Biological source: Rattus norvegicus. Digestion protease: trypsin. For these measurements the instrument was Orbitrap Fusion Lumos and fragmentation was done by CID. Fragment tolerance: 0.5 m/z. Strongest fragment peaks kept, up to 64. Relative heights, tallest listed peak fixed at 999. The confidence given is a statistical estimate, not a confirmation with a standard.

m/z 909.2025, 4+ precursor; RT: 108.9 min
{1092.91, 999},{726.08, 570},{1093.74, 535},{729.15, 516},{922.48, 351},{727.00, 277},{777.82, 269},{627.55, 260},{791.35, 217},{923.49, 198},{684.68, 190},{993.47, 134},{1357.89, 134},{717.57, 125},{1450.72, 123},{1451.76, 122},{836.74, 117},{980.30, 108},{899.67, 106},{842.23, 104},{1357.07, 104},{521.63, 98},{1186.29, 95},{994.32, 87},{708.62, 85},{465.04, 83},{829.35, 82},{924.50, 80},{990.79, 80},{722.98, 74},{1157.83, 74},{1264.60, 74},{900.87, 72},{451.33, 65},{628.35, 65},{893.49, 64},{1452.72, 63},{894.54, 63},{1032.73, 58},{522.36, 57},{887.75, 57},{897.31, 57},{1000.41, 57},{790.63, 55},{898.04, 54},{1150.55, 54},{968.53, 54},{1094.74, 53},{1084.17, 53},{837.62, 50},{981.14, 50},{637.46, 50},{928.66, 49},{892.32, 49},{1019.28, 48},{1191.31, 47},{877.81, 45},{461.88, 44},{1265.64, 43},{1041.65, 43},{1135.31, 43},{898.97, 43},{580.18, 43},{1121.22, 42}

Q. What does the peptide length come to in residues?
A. 27 residues long.

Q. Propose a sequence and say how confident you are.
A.
- (tmtpro)-STSGPGMPMNWPQFEEWNPDLPHTAAK(tmtpro) | 99%

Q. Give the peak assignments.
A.
y1 451.33
y2 522.36
y6 928.66
y6 2+ 465.04
y7 1041.65
y7 2+ 521.63
y9 2+ 627.55
y10 2+ 684.68
y11 2+ 777.82
y12 2+ 842.23
y14 2+ 980.30
y16 2+ 1092.91
y16 3+ 729.15
y20 2+ 1357.07
b3 580.18
b4 637.46
b6 791.35
b7 922.48
b9 1150.55
b10 1264.60
b11 2+ 726.08
b18 2+ 1191.31
b11 or y22 2+ 1450.72
b7 M+1 923.49
b10 M+1 1265.64

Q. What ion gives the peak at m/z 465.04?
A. For m/z 465.04, the assignment is y6 2+: the last 6 residues (PHTAAK), charge 2+.

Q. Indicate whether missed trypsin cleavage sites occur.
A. No, none.